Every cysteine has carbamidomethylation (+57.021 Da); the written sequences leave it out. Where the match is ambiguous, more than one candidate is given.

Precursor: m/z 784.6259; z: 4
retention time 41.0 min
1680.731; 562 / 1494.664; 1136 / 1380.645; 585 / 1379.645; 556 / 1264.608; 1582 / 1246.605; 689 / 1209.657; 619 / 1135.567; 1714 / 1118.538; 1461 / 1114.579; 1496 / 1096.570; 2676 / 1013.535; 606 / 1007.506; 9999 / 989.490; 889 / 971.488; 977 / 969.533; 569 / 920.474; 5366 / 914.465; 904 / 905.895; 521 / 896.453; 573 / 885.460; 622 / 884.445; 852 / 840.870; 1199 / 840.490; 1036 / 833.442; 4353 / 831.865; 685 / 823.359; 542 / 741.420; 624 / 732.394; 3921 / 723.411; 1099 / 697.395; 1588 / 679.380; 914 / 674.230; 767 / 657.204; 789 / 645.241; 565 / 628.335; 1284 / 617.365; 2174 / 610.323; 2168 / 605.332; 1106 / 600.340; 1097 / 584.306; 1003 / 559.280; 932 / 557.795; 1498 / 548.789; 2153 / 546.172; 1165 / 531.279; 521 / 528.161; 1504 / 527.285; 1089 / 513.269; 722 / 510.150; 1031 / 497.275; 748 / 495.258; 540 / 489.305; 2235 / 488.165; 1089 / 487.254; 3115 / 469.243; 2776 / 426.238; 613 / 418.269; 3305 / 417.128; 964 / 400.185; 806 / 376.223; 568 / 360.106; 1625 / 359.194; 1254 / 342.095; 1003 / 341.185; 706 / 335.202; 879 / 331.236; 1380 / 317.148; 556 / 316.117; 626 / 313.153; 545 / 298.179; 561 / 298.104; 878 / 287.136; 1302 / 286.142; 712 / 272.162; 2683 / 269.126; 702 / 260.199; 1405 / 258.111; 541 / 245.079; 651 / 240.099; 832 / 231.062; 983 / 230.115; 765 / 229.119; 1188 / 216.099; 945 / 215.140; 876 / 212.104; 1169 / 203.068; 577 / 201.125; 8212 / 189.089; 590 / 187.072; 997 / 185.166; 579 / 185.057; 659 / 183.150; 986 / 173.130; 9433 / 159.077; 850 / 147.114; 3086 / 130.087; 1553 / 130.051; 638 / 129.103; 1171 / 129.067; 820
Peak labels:
129.103 y(1)-H2O
130.087 y(1)-NH3
147.114 y(1)
159.077 int. AS
173.130 a(2)
187.072 int. EG
189.089 int. ST
201.125 b(2)
203.068 int. N[Deamidated]D-CO
212.104 int. TQ-H2O
215.140 int. TL
216.099 int. SQ
229.119 int. VE
230.115 int. TQ
231.062 int. N[Deamidated]D
240.099 int. EQ-H2O
245.079 int. EN[Deamidated]
258.111 int. EQ
260.199 y(2)
269.126 int. ASQ-H2O
272.162 b(3)
286.142 int. VEG
287.136 int. ASQ
298.104 int. EGE-H2O
298.179 int. PIS
313.153 int. SQP
316.117 int. EGE
317.148 int. STQ
331.236 y(3)
341.185 b(4)-H2O
342.095 int. EN[Deamidated]D-H2O
359.194 b(4)
360.106 int. EN[Deamidated]D
417.128 int. GEN[Deamidated]D
418.269 y(4)
426.238 int. SQPI
469.243 b(5)-H2O
487.254 b(5)
488.165 int. N[Deamidated]DEQ
489.305 y(5)
527.285 int. PISTQ
559.280 y(11)-H2O^2+
584.306 b(6)
600.340 y(6)-NH3
617.365 y(6)
628.335 int. PISTQT
679.380 b(7)-H2O
697.395 b(7)
732.394 y(7)
831.865 y(16)-H2O^2+
833.442 y(8)
840.870 y(16)^2+
920.474 y(9)
989.490 y(10)-H2O
1007.506 y(10)
1013.535 b(10)
1096.570 b(11)-H2O
1114.579 b(11)
1118.538 y(11)-NH3
1135.567 y(11)
1209.657 b(12)-H2O
1246.605 y(12)-H2O
1264.608 y(12)
1379.645 y(13)
1380.645 y(26)-NH3^2+
1494.664 y(14)
1680.731 y(16)
Candidate: TVASQPISTQTLVEGEN[Deamidated]DEQSSTDQASAIK
How sure: 95%
Alternative assignments: none in contention
PTMs: deamidation on N17
Molecular formula: C128H211N35O56
Theoretical neutral mass: 3134.4739 Da
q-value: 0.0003
Observed mass: 3134.474 Da

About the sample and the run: The enzyme used for digestion was trypsin. The instrument was Orbitrap Exploris 480, and the fragmentation method was HCD.